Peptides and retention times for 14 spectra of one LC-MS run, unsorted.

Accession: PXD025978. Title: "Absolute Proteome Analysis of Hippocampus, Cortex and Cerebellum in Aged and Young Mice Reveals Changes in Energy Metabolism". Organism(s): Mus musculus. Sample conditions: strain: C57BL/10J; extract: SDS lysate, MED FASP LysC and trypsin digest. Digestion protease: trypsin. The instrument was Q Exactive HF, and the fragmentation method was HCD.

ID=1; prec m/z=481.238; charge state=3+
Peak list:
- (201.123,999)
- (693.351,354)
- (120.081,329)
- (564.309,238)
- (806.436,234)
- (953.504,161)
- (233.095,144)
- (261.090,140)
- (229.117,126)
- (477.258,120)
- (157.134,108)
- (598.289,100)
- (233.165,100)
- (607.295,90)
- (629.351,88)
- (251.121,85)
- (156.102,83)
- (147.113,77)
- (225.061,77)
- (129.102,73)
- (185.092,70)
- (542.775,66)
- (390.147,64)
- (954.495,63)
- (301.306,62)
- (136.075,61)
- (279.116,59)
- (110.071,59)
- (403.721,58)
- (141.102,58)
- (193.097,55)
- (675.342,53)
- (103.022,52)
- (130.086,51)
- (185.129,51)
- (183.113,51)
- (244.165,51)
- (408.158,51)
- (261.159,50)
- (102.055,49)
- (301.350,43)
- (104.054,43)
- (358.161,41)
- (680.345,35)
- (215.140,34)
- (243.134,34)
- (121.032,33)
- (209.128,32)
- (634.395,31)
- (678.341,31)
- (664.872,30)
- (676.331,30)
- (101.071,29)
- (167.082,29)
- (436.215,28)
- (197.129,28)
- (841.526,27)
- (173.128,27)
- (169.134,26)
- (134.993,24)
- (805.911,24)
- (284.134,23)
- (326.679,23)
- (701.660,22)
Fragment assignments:
m/z 147.113: y1
m/z 564.309: y5
m/z 693.351: y6
m/z 806.436: y7
m/z 403.721: y7 2+
m/z 953.504: y8
m/z 477.258: y8 2+
m/z 542.775: y9 2+
m/z 607.295: y10 2+
m/z 229.117: b2
m/z 358.161: b3
m/z 129.102: y1-H2O
m/z 130.086: y1-NH3
m/z 675.342: y6-H2O
m/z 676.331: y6-NH3
m/z 598.289: y10-H2O 2+
m/z 201.123: a2
m/z 215.140: internal IE-CO
m/z 233.095: internal EM-CO
m/z 233.165: internal FL-CO
m/z 243.134: internal IE
m/z 251.121: internal MF-CO
m/z 261.090: internal EM
m/z 261.159: internal FL
m/z 279.116: internal MF
m/z 390.147: internal EMF-H2O
m/z 408.158: internal EMF
m/z 102.055: immonium E
m/z 104.054: immonium M
m/z 120.081: immonium F
Sequences that fit:
- DIEMFLESSRSK - 0.99
RT: 72.1 min

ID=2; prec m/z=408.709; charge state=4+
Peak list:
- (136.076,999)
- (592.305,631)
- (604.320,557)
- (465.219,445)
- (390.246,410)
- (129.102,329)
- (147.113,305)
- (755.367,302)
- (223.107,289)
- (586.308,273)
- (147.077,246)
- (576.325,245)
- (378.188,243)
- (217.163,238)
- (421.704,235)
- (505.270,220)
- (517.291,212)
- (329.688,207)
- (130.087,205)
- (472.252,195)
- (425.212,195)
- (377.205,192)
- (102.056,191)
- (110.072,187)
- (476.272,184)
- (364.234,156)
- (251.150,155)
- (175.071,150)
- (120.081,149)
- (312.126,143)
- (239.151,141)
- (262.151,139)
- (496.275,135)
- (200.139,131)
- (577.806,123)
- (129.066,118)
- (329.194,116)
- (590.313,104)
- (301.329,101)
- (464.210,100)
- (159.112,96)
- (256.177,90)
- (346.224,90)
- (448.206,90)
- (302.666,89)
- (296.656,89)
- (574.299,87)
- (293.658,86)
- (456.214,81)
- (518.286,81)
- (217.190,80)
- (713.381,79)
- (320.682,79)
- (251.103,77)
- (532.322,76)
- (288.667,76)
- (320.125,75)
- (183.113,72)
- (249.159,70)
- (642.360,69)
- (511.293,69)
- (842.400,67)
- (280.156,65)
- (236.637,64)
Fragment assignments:
m/z 147.113: y1
m/z 390.246: y3
m/z 505.270: y4
m/z 592.305: y5
m/z 296.656: y5 2+
m/z 755.367: y6
m/z 378.188: y6 2+
m/z 842.400: y7
m/z 421.704: y7 2+
m/z 465.219: y8 2+
m/z 256.177: b2
m/z 517.291: b4
m/z 604.320: b5
m/z 302.666: b5 2+
m/z 129.102: y1-H2O
m/z 130.087: y1-NH3
m/z 574.299: y5-H2O
m/z 456.214: y8-H2O 2+
m/z 239.151: b2-NH3
m/z 120.081: b2-NH3 2+
m/z 586.308: b5-H2O
m/z 293.658: b5-H2O 2+
m/z 576.325: a5
m/z 147.077: internal SS-CO
m/z 175.071: internal SS
m/z 223.107: internal SY-CO
m/z 251.103: internal SY
m/z 136.076: immonium Y
Sequences that fit:
- VRFNSVSSYSDSRK - 0.99
RT: 29.0 min

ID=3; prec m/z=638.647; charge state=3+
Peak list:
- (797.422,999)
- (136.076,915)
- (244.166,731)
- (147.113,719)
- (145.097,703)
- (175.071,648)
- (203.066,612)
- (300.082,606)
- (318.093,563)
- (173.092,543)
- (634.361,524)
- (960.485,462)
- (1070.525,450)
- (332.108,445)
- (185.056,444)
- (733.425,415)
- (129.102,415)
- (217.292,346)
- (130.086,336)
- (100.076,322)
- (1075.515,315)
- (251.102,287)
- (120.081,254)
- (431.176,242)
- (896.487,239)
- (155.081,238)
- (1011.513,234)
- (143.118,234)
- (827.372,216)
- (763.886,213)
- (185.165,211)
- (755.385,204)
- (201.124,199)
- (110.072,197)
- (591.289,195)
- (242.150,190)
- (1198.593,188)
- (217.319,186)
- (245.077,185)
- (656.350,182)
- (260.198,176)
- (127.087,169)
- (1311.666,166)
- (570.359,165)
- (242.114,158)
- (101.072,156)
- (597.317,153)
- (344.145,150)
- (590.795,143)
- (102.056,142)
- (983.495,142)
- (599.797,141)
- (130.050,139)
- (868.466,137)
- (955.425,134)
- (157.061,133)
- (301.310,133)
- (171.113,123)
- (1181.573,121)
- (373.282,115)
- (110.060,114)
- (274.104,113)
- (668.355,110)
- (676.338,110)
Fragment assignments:
m/z 147.113: y1
m/z 244.166: y2
m/z 597.317: y5
m/z 668.355: y6
m/z 755.385: y7
m/z 868.466: y8
m/z 983.495: y9
m/z 1070.525: y10
m/z 1198.593: y11
m/z 599.797: y11 2+
m/z 1311.666: y12
m/z 173.092: b2
m/z 129.102: y1-H2O
m/z 130.086: y1-NH3
m/z 1181.573: y11-NH3
m/z 590.795: y11-H2O 2+
m/z 591.289: y11-NH3 2+
m/z 155.081: b2-H2O
m/z 242.114: b3-H2O
m/z 827.372: b8-NH3
m/z 145.097: a2
m/z 332.108: internal SDE
m/z 344.145: internal DEV
m/z 431.176: internal SDEV
m/z 101.072: immonium Q
m/z 102.056: immonium E
m/z 110.072: immonium H
Sequences that fit:
- ATSDEVLQSDLSAHCIPK - 0.99
Probably mixed in: DSDYYNM[Oxidation]LLK, charge 2, m/z 639.29; its peaks: b2 203.066, y2 260.198, b3 318.093, y3 373.282, y5 634.361, y6 797.422, y7 960.485, y8 1075.515
RT: 68.9 min

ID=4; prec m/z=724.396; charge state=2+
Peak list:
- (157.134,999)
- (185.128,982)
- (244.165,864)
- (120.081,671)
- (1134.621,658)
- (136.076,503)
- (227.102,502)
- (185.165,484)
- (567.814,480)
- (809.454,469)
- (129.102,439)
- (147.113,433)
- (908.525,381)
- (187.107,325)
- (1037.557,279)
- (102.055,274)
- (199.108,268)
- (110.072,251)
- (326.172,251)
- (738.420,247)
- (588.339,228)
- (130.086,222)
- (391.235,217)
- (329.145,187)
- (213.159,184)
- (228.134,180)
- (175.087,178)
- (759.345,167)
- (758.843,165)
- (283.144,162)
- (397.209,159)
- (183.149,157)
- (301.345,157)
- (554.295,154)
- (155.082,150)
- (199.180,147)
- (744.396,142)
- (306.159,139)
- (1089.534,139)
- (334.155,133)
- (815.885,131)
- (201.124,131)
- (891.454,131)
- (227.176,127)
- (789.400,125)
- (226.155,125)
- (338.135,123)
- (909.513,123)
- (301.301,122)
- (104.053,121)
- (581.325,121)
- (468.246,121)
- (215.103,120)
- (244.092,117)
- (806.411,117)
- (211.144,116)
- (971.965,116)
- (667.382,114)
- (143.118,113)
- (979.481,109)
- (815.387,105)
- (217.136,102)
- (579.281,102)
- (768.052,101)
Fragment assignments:
m/z 147.113: y1
m/z 244.165: y2
m/z 391.235: y3
m/z 554.295: y4
m/z 667.382: y5
m/z 738.420: y6
m/z 809.454: y7
m/z 908.525: y8
m/z 1037.557: y9
m/z 1134.621: y10
m/z 567.814: y10 2+
m/z 185.128: b2
m/z 129.102: y1-H2O
m/z 130.086: y1-NH3
m/z 226.155: y2-H2O
m/z 157.134: a2
m/z 199.108: internal EP-CO
m/z 227.102: internal EP
m/z 326.172: internal PEV
m/z 397.209: internal PEVA
m/z 468.246: internal PEVAA
m/z 581.325: internal PEVAAL
m/z 102.055: immonium E
m/z 120.081: immonium F
m/z 136.076: immonium Y
Sequences that fit:
- ALEPEVAALYFPK - 0.99
RT: 98.2 min

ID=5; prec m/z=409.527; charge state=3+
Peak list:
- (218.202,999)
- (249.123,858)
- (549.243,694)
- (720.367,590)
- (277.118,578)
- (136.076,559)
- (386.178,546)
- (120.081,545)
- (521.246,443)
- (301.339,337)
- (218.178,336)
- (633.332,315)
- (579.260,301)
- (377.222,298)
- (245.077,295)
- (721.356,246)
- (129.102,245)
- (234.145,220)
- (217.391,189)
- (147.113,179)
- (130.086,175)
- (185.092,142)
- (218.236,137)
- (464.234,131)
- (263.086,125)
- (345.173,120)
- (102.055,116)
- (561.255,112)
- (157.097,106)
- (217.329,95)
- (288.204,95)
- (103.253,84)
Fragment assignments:
m/z 147.113: y1
m/z 234.145: y2
m/z 464.234: y4
m/z 579.260: y5
m/z 386.178: b4
m/z 549.243: b5
m/z 129.102: y1-H2O
m/z 130.086: y1-NH3
m/z 345.173: y3-H2O
m/z 561.255: y5-H2O
m/z 521.246: a5
m/z 102.055: immonium E
m/z 136.076: immonium Y
Sequences that fit:
- RGDGYVDTESK - 0.99
RT: 15.1 min

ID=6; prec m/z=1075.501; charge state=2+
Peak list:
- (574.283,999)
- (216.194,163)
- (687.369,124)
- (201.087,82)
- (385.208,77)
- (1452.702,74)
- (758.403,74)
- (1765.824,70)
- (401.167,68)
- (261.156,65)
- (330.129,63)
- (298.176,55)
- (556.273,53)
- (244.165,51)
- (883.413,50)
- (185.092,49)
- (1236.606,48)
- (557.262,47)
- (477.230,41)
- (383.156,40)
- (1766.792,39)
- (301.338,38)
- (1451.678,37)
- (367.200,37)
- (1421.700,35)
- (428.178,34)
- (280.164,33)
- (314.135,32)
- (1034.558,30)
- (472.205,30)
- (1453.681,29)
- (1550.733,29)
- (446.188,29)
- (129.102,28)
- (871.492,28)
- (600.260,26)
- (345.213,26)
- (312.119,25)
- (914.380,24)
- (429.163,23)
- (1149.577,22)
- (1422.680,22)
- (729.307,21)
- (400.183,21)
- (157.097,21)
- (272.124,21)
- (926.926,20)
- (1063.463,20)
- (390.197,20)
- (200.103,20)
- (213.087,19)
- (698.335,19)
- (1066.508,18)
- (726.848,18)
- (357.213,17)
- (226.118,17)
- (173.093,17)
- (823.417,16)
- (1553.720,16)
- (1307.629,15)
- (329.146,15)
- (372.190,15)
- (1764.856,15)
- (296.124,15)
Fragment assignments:
m/z 261.156: y2
m/z 390.197: y3
m/z 477.230: y4
m/z 574.283: y5
m/z 687.369: y6
m/z 758.403: y7
m/z 871.492: y8
m/z 1034.558: y9
m/z 1149.577: y10
m/z 1236.606: y11
m/z 1307.629: y12
m/z 1421.700: y13
m/z 1550.733: y14
m/z 201.087: b2
m/z 330.129: b3
m/z 401.167: b4
m/z 472.205: b5
m/z 600.260: b6
m/z 729.307: b7
m/z 914.380: b9
m/z 129.102: y1-H2O
m/z 372.190: y3-H2O
m/z 556.273: y5-H2O
m/z 557.262: y5-NH3
m/z 312.119: b3-H2O
m/z 383.156: b4-H2O
m/z 173.093: a2
m/z 1066.508: precursor-H2O 2+
m/z 157.097: internal PS-CO
m/z 185.092: internal PS
m/z 200.103: internal AQ
m/z 272.124: internal EAA
m/z 280.164: internal IPS-H2O
m/z 296.124: internal PSE-H2O
m/z 298.176: internal IPS
m/z 314.135: internal PSE
m/z 329.146: internal AQE
m/z 400.183: internal EAAQ
m/z 428.178: internal PSEN
Sequences that fit:
- AEEAAQENASDYLAIPSENK - 0.99
RT: 68.5 min

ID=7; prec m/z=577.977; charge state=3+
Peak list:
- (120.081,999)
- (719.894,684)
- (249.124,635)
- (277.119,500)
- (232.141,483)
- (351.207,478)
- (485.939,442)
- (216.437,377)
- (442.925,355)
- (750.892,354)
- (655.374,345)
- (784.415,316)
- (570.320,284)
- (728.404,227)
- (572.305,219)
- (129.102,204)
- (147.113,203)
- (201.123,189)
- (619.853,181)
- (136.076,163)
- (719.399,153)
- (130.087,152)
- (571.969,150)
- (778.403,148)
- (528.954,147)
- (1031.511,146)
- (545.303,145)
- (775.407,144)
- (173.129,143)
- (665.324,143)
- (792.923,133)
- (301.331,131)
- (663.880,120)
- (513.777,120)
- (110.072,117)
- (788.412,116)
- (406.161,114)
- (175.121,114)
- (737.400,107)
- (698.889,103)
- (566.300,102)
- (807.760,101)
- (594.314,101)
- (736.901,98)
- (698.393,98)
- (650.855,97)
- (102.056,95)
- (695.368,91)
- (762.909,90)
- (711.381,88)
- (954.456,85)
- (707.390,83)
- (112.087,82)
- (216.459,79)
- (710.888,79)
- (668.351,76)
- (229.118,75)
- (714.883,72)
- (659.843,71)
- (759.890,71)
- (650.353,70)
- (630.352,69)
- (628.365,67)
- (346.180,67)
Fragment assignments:
m/z 175.121: y1
m/z 232.141: y2
m/z 545.303: y5
m/z 351.207: y6 2+
m/z 628.365: y11 2+
m/z 663.880: y12 2+
m/z 442.925: y12 3+
m/z 728.404: y13 2+
m/z 485.939: y13 3+
m/z 792.923: y14 2+
m/z 528.954: y14 3+
m/z 277.119: b2
m/z 406.161: b3
m/z 1031.511: b9
m/z 594.314: b10 2+
m/z 750.892: b13 2+
m/z 513.777: y9-NH3 2+
m/z 570.320: y10-NH3 2+
m/z 619.853: y11-NH3 2+
m/z 655.374: y12-NH3 2+
m/z 719.399: y13-H2O 2+
m/z 719.894: y13-NH3 2+
m/z 784.415: y14-NH3 2+
m/z 249.124: a2
m/z 571.969: precursor-H2O 3+
m/z 572.305: precursor-NH3 3+
m/z 102.056: immonium E
m/z 112.087: immonium R-NH3
m/z 120.081: immonium F
Sequences that fit:
- FEEAVIARDRALEGR - 0.99
RT: 47.8 min

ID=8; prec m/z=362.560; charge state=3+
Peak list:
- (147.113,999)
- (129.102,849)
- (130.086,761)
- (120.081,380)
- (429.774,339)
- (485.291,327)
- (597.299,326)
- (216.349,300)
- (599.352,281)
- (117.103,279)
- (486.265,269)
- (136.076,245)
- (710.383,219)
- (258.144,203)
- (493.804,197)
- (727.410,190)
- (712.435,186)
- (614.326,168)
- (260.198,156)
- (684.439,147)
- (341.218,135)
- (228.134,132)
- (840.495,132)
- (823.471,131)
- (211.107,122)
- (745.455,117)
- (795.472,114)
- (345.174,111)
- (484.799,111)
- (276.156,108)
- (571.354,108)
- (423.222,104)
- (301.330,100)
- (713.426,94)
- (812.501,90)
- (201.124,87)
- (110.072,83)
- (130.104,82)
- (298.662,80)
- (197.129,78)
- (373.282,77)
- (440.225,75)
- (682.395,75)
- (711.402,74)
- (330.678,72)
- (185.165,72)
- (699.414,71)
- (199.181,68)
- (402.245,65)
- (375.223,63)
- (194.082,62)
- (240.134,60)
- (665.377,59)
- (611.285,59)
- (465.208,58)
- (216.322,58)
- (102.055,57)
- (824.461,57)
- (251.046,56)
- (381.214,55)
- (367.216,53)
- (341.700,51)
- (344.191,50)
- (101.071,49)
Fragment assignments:
m/z 147.113: y1
m/z 260.198: y2
m/z 373.282: y3
m/z 745.455: y6
m/z 429.774: y7 2+
m/z 493.804: y8 2+
m/z 228.134: b2
m/z 341.218: b3
m/z 129.102: y1-H2O
m/z 130.086: y1-NH3
m/z 484.799: y8-H2O 2+
m/z 485.291: y8-NH3 2+
m/z 211.107: b2-NH3
m/z 486.265: internal LTRD
m/z 101.071: immonium Q
m/z 130.104: y1-H2O 13C
Sequences that fit:
- VQLTRDIIK - 0.99
RT: 46.5 min

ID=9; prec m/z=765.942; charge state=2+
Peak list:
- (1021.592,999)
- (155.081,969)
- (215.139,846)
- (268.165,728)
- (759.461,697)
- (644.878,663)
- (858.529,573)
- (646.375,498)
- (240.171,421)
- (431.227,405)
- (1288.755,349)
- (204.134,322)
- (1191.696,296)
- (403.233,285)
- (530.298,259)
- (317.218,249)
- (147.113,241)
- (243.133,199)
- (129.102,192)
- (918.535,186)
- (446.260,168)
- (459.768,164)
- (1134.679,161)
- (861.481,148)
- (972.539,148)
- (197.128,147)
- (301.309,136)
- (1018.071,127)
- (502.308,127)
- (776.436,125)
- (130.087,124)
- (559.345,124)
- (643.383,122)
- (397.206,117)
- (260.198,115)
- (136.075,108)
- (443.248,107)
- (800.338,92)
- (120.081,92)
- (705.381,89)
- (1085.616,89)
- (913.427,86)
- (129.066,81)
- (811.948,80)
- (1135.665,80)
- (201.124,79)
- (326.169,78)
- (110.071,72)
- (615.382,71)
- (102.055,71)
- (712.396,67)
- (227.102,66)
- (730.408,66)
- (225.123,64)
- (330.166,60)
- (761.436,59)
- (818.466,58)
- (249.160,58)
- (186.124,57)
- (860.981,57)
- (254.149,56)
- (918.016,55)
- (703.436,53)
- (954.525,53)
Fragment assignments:
m/z 147.113: y1
m/z 204.134: y2
m/z 317.218: y3
m/z 446.260: y4
m/z 559.345: y5
m/z 646.375: y6
m/z 759.461: y7
m/z 858.529: y8
m/z 1021.592: y9
m/z 1134.679: y10
m/z 1191.696: y11
m/z 1288.755: y12
m/z 644.878: y12 2+
m/z 243.133: b2
m/z 397.206: b4
m/z 972.539: b9
m/z 1085.616: b10
m/z 129.102: y1-H2O
m/z 130.087: y1-NH3
m/z 186.124: y2-H2O
m/z 225.123: b2-H2O
m/z 954.525: b9-H2O
m/z 102.055: a1
m/z 215.139: a2
m/z 155.081: internal PG
m/z 201.124: internal LS
m/z 268.165: internal IPG
m/z 330.166: internal SLE
m/z 431.227: internal PGIY
m/z 443.248: internal LSLE
m/z 530.298: internal PGIYV
m/z 643.383: internal PGIYVL
m/z 136.075: immonium Y
Sequences that fit:
- EIPGIYVLSLEIGK - 0.99
RT: 105.2 min

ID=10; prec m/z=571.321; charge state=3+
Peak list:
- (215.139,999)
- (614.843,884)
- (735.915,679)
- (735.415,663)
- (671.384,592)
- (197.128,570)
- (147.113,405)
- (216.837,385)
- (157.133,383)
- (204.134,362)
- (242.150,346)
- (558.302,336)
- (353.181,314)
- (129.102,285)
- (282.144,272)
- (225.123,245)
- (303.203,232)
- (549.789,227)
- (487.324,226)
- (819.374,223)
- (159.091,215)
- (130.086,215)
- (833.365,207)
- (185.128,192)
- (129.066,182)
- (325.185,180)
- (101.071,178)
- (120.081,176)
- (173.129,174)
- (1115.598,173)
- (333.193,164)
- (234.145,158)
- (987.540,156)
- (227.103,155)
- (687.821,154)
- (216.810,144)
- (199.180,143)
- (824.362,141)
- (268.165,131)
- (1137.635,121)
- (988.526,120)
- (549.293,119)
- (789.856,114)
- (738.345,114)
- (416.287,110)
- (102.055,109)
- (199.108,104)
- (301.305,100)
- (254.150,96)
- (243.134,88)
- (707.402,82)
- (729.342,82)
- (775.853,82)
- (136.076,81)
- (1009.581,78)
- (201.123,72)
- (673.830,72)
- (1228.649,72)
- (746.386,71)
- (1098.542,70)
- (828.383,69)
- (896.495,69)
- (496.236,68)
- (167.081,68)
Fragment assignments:
m/z 147.113: y1
m/z 333.193: y2
m/z 746.386: y5
m/z 987.540: y7
m/z 1115.598: y8
m/z 558.302: y8 2+
m/z 614.843: y9 2+
m/z 671.384: y10 2+
m/z 735.415: y12 2+
m/z 243.134: b2
m/z 129.102: y1-H2O
m/z 130.086: y1-NH3
m/z 549.293: y8-H2O 2+
m/z 549.789: y8-NH3 2+
m/z 225.123: b2-H2O
m/z 282.144: b3-H2O
m/z 353.181: b4-H2O
m/z 707.402: b7-H2O
m/z 102.055: a1
m/z 215.139: a2
m/z 129.066: internal GA
m/z 157.133: internal AL-CO
m/z 185.128: internal AL
m/z 242.150: internal LQ
m/z 101.071: immonium Q
m/z 159.091: immonium W
m/z 735.915: y12 2+ 13C
Sequences that fit:
- EIGALLQQLREQWK - 0.99
RT: 99.7 min

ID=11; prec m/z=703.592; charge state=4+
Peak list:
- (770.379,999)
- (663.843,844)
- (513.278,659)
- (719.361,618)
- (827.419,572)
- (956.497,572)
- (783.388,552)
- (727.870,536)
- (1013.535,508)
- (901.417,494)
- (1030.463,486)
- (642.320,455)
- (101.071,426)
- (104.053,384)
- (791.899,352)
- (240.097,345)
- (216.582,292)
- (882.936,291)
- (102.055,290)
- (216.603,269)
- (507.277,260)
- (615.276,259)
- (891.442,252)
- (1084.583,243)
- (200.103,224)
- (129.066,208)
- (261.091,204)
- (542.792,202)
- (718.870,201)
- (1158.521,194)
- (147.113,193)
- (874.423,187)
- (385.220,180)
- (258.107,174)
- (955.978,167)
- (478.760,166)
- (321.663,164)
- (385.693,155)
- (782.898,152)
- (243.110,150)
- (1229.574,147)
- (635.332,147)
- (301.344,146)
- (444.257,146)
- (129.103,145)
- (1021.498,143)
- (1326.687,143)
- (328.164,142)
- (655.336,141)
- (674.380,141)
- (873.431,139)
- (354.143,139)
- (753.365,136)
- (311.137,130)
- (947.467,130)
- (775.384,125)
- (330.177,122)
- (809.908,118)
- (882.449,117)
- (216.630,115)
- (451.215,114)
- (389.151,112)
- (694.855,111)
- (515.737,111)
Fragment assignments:
m/z 147.113: y1
m/z 674.380: y5
m/z 478.760: y8 2+
m/z 1013.535: y9
m/z 507.277: y9 2+
m/z 1084.583: y10
m/z 542.792: y10 2+
m/z 635.332: y12 2+
m/z 1326.687: y13
m/z 663.843: y13 2+
m/z 727.870: y14 2+
m/z 791.899: y15 2+
m/z 827.419: y16 2+
m/z 891.442: y17 2+
m/z 955.978: y18 2+
m/z 1021.498: y19 2+
m/z 385.220: b3
m/z 513.278: b4
m/z 642.320: b5
m/z 321.663: b5 2+
m/z 770.379: b6
m/z 385.693: b6 2+
m/z 901.417: b7
m/z 451.215: b7 2+
m/z 1030.463: b8
m/z 515.737: b8 2+
m/z 1158.521: b9
m/z 1229.574: b10
m/z 615.276: b10 2+
m/z 129.103: y1-H2O
m/z 655.336: y13-NH3 2+
m/z 718.870: y14-H2O 2+
m/z 719.361: y14-NH3 2+
m/z 782.898: y15-H2O 2+
m/z 783.388: y15-NH3 2+
m/z 882.449: y17-H2O 2+
m/z 882.936: y17-NH3 2+
m/z 947.467: y18-NH3 2+
m/z 753.365: b6-NH3
m/z 873.431: a7
m/z 129.066: internal AG
m/z 200.103: internal QA
m/z 240.097: internal QE-H2O
m/z 243.110: internal QGG
m/z 258.107: internal QE
m/z 261.091: internal ME
m/z 328.164: internal QAQ
m/z 389.151: internal EQM
m/z 101.071: immonium Q
m/z 102.055: immonium E
m/z 104.053: immonium M
Sequences that fit:
- RDLQEQMEQAQQGGQAGPGQEELRK - 0.99
RT: 43.4 min

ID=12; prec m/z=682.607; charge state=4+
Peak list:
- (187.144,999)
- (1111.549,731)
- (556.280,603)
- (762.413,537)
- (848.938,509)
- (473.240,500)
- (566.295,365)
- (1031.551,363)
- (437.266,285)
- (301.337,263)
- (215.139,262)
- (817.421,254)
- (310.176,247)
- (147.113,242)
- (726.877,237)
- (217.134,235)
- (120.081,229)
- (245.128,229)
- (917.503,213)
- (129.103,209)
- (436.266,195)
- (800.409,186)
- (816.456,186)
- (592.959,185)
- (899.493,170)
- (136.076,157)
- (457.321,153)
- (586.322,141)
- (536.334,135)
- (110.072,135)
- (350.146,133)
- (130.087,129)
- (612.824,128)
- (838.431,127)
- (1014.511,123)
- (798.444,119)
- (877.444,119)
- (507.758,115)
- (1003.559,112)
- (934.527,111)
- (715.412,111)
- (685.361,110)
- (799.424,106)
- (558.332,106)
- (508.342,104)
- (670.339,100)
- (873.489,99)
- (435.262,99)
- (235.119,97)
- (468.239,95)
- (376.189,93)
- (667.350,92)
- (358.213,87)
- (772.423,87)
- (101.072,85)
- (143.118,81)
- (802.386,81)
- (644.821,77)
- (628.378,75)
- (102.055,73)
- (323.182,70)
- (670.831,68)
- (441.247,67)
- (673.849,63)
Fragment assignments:
m/z 147.113: y1
m/z 310.176: y2
m/z 762.413: y7
m/z 877.444: y8
m/z 1014.511: y9
m/z 507.758: y9 2+
m/z 1111.549: y10
m/z 556.280: y10 2+
m/z 612.824: y11 2+
m/z 670.339: y12 2+
m/z 726.877: y13 2+
m/z 800.409: y14 2+
m/z 848.938: y15 2+
m/z 566.295: y15 3+
m/z 838.431: y23 3+
m/z 215.139: b2
m/z 628.378: b6
m/z 715.412: b7
m/z 358.213: b7 2+
m/z 816.456: b8
m/z 917.503: b9
m/z 1031.551: b10
m/z 129.103: y1-H2O
m/z 130.087: y1-NH3
m/z 441.247: b4-NH3
m/z 798.444: b8-H2O
m/z 799.424: b8-NH3
m/z 899.493: b9-H2O
m/z 187.144: a2
m/z 1003.559: a10
m/z 217.134: internal PF-CO
m/z 235.119: internal PH
m/z 245.128: internal PF
m/z 350.146: internal PHD
m/z 376.189: internal FLD
m/z 473.240: internal PFLD
m/z 586.322: internal PFLDI
m/z 110.072: immonium H
m/z 120.081: immonium F
m/z 136.076: immonium Y
Sequences that fit:
- TISRIGSTTNPFLDIPHDPNAAVYK - 0.99
RT: 82.9 min

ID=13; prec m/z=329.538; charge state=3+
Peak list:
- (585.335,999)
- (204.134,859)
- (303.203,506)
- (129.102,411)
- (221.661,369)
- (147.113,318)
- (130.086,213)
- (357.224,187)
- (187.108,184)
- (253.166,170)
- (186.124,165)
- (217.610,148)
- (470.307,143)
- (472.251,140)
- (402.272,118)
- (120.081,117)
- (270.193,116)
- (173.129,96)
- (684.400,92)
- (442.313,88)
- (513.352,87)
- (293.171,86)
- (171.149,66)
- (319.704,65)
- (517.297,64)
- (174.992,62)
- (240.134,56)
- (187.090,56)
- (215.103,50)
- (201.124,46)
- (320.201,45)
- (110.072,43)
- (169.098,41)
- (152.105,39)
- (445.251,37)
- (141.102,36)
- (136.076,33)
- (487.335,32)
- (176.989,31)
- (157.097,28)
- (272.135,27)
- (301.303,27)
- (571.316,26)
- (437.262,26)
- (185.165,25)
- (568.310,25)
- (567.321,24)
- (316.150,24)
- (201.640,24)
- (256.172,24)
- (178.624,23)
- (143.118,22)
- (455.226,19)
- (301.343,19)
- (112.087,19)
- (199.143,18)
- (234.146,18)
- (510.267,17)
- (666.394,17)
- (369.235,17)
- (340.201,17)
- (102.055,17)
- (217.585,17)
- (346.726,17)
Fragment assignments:
m/z 147.113: y1
m/z 204.134: y2
m/z 303.203: y3
m/z 152.105: y3 2+
m/z 402.272: y4
m/z 201.640: y4 2+
m/z 517.297: y5
m/z 437.262: y8 2+
m/z 270.193: b2
m/z 357.224: b3
m/z 470.307: b4
m/z 585.335: b5
m/z 293.171: b5 2+
m/z 684.400: b6
m/z 129.102: y1-H2O
m/z 130.086: y1-NH3
m/z 186.124: y2-H2O
m/z 187.108: y2-NH3
m/z 253.166: b2-NH3
m/z 340.201: b3-NH3
m/z 567.321: b5-H2O
m/z 568.310: b5-NH3
m/z 666.394: b6-H2O
m/z 442.313: a4
m/z 157.097: internal VG
m/z 171.149: internal VV-CO
m/z 173.129: internal SL-CO
m/z 199.143: internal VV
m/z 201.124: internal SL
m/z 215.103: internal DV
m/z 316.150: internal SLD
m/z 472.251: internal RSLD
m/z 112.087: immonium R-NH3
Sequences that fit:
- IRSLDVVGK - 0.99
RT: 37.4 min

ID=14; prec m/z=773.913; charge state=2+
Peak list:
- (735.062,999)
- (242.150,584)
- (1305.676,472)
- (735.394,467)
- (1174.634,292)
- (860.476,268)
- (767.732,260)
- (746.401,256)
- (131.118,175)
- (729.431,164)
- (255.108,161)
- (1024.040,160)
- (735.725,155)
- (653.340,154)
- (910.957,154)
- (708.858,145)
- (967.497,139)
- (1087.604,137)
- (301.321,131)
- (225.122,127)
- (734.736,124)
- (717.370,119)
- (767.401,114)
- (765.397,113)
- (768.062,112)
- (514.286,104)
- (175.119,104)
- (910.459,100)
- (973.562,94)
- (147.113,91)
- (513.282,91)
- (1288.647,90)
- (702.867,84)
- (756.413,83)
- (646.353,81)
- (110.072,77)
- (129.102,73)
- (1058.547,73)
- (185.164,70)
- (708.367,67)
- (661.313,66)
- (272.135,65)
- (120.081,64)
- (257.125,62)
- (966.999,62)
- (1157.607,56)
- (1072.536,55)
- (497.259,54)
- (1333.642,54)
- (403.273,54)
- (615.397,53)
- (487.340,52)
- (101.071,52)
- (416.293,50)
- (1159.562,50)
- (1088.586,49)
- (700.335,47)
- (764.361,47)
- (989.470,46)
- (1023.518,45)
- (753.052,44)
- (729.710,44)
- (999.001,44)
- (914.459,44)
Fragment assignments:
m/z 147.113: y1
m/z 416.293: y3
m/z 615.397: y5
m/z 729.431: y6
m/z 860.476: y7
m/z 973.562: y8
m/z 1087.604: y9
m/z 1174.634: y10
m/z 1305.676: y11
m/z 653.340: y11 2+
m/z 717.370: y12 2+
m/z 242.150: b2
m/z 129.102: y1-H2O
m/z 1157.607: y10-NH3
m/z 1288.647: y11-NH3
m/z 708.367: y12-H2O 2+
m/z 708.858: y12-NH3 2+
m/z 225.122: b2-NH3
m/z 765.397: precursor-NH3 2+
m/z 101.071: immonium Q
Sequences that fit:
- IQMSNLMNQARLK - 0.99
RT: 64.8 min